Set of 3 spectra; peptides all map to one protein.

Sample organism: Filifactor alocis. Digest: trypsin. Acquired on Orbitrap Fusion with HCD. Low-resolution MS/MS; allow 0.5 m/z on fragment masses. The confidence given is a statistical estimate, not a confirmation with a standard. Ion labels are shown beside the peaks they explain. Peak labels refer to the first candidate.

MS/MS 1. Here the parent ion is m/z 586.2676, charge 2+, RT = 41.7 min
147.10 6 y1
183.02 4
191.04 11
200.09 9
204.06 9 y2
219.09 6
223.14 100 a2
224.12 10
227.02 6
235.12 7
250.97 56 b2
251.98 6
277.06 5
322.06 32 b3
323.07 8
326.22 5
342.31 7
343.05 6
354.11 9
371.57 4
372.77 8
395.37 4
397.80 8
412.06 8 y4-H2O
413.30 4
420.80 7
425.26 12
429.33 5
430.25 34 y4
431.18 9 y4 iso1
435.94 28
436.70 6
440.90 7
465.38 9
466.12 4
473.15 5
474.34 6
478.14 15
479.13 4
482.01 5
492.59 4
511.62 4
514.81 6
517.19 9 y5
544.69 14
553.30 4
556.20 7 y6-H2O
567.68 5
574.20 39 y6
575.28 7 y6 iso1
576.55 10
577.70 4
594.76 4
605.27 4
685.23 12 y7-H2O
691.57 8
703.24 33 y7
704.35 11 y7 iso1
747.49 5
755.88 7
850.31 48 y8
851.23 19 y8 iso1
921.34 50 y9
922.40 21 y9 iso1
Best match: SYAFEGSPEGK (confidence 99%)

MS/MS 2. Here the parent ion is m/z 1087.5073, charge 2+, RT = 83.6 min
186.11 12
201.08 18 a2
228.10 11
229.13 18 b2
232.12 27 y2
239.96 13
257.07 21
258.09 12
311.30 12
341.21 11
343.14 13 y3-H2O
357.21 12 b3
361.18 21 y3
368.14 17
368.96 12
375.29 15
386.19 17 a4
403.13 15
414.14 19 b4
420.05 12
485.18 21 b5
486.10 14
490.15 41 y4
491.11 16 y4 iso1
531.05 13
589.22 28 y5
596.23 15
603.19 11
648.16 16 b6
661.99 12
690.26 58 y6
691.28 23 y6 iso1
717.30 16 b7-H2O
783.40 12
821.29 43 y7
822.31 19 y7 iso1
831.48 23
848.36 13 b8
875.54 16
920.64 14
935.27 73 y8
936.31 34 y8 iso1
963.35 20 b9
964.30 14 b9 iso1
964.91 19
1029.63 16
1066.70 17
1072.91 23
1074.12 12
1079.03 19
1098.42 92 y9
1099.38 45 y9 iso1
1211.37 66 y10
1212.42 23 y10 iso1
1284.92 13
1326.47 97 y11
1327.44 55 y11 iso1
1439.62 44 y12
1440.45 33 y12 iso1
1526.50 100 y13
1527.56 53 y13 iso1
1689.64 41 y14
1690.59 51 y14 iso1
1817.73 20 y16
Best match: VEQGAYSLDLYNMTVEEGR (confidence 99%)

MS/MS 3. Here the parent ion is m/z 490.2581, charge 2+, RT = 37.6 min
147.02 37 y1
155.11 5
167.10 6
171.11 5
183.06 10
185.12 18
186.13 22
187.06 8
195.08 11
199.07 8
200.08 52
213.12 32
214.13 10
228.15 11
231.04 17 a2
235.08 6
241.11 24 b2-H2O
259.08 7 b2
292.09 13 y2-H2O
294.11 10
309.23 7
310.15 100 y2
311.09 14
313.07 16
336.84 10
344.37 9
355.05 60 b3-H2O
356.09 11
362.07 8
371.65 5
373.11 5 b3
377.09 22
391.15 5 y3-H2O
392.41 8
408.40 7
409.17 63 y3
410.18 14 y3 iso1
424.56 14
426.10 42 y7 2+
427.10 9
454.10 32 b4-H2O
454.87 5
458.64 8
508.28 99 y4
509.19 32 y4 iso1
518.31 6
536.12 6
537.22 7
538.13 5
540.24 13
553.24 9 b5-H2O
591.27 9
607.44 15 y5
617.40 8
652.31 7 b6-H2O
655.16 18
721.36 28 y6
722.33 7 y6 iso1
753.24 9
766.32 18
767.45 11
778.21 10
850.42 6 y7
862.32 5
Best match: EENVVVYK (confidence 99%)

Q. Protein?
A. Uncharacterized protein (HMPREF0389_01345, D6GTA7).

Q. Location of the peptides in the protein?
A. VEQGAYSLDLYNMTVEEGR (63-81), EENVVVYK (168-175), SYAFEGSPEGK (301-311).

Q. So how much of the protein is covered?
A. 38 of 467 residues covered (8%).